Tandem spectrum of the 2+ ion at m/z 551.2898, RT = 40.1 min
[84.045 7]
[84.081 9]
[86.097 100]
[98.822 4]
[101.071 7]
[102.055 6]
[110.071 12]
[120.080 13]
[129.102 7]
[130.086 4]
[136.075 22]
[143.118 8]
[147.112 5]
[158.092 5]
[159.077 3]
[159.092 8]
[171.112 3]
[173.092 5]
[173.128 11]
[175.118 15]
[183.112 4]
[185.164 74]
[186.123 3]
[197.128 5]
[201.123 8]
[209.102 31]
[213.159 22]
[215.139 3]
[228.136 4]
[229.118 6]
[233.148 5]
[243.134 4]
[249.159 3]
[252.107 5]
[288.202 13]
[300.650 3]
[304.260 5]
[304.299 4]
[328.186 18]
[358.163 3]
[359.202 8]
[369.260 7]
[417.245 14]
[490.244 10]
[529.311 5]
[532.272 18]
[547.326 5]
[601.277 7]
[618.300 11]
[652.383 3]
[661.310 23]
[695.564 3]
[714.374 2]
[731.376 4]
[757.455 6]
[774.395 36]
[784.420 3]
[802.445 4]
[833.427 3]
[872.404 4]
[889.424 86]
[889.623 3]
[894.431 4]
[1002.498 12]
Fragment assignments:
* 175.118 = y1
* 288.202 = y2
* 417.245 = y3
* 532.272 = y4
* 661.310 = y5
* 774.395 = y6
* 889.424 = y7
* 1002.498 = y8
* 213.159 = b2
* 328.186 = b3
* 158.092 = y1-NH3
* 872.404 = y7-NH3
* 185.164 = a2
* 201.123 = internal LD-CO
* 215.139 = internal LE-CO
* 229.118 = internal LD
* 243.134 = internal LE
* 84.045 = imm(E-H2O)
* 86.097 = imm(L/I)
* 102.055 = imm(E)
Best hit: VLDLEDELR
Certainty: almost certain
Other possibilities: none close
Theoretical neutral mass: 1100.5714 Da
Precursor mass error: -5.7 ppm
Explained intensity: 63%
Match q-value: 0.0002
Protein match: Uncharacterized protein (TGGT1_295370, A0A125YJ92)
Position in protein: 172-180
Organism: Toxoplasma gondii
Neutral mass: 1100.565 Da
Another precursor seems to contribute: KFLGTPIYLQMPSR (3+), giving y3 359.202, y4 490.244, b5 547.326, y5 618.300, b7 757.455

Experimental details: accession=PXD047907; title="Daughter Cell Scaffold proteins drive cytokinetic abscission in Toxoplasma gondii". The sample was prepared from Toxoplasma gondii GT1. Recorded for this sample: material: tachyzoites. Digestion was done with trypsin. MS used: Q Exactive.